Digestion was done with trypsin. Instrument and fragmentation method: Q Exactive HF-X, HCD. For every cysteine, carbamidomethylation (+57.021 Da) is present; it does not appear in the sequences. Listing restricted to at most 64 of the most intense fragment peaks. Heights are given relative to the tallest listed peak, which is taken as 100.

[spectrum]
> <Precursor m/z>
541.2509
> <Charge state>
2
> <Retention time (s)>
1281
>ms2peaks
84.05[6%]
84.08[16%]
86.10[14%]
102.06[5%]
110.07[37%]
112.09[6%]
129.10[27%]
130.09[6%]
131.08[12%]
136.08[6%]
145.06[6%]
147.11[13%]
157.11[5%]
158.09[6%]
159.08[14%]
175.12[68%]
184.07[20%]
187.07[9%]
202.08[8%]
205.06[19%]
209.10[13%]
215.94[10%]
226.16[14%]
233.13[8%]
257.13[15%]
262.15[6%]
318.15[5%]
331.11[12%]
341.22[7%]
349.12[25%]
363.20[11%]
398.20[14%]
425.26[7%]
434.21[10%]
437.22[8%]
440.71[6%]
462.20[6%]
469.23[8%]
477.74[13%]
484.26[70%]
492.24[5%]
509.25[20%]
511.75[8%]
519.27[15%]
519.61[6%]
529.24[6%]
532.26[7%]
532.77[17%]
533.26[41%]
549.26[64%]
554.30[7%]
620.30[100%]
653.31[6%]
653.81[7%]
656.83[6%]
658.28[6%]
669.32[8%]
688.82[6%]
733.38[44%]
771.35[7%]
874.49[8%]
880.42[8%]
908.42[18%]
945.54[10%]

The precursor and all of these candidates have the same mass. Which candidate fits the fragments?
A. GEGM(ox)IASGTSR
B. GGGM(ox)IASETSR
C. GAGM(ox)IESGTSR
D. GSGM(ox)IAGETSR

D, which is GSGM(ox)IAGETSR. The b and y ion matches total 4 for A, 4 for B, 3 for C and 13 for D.

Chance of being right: 0.99
Interpreted peaks: 175.12 is y1 | 262.15 is y2 | 363.20 is y3 | 492.24 is y4 | 549.26 is y5 | 620.30 is y6 | 733.38 is y7 | 880.42 is y8 | 440.71 is y8++ | 145.06 is b2 | 202.08 is b3 | 349.12 is b4 | 462.20 is b5 | 157.11 is y1-H2O | 158.09 is y1-NH3 | 184.07 is b3-H2O | 331.11 is b4-H2O | 398.20 is b5-CH4SO | 434.21 is a5 | 509.25 is prec-CH4SO++ | 159.08 is int. GE-CO | 187.07 is int. GE | 205.06 is int. GM(ox) | 318.15 is int. GM(ox)I | 84.05 is immonium E-H2O | 86.10 is immonium L/I | 102.06 is immonium E | 112.09 is immonium R-NH3